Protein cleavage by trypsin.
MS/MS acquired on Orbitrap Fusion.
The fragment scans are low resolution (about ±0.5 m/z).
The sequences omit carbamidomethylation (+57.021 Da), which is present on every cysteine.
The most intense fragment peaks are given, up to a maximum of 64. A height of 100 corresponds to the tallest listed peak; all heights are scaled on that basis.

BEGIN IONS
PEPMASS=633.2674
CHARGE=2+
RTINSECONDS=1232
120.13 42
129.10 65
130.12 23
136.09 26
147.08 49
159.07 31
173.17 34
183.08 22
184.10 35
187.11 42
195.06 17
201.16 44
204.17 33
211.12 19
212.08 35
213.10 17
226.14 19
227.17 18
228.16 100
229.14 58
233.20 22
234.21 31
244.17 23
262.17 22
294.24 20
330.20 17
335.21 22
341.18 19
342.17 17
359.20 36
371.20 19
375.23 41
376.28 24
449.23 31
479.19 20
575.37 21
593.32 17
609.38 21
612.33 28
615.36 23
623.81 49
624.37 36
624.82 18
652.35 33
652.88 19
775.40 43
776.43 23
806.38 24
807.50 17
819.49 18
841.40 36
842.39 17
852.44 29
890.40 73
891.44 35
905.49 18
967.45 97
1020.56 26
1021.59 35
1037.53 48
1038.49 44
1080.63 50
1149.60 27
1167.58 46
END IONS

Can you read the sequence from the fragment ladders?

Precursor: m/z 633.2674; charge: 2+; neutral mass: 1264.520 Da.

y series from the C-terminal end, starting value H2O + H+ (19.018):
y1 147.08: +128.06 = K/Q
y2 204.17: +57.09 = G
y3 335.21: +131.04 = M
y4 449.23: +114.02 = N
y5 612.33: +163.10 = Y
y6 775.40: +163.07 = Y
y7 890.40: +115.00 = D
y8 1037.53: +147.13 = F
Subtract the last y ion from the whole peptide (MH+): 228.00 = perhaps D + L/I, or E + V, or M + P, or N + N (order unknown)

The steps fix [228.00 Da]FDYYNMG(K/Q), where a mass stands for residues that they leave open.

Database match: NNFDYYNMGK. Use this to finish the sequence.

The gap of 228.00 is NN, calculated 228.086.
Calculated mass 1264.518 Da; observed 1264.520 Da.

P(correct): 99%
Identified fragments: y1 147.08, y2 204.17, y3 335.21, y4 449.23, y5 612.33, y6 775.40, y7 890.40, y8 1037.53, y1-H2O 129.10, b2-H2O 211.12, b2-NH3 212.08, b3-NH3 359.20, a2 201.16, parent-H2O^2+ 624.37, Imm-F 120.13, Imm-Y 136.09, y6 13C 776.43, y7 13C 891.44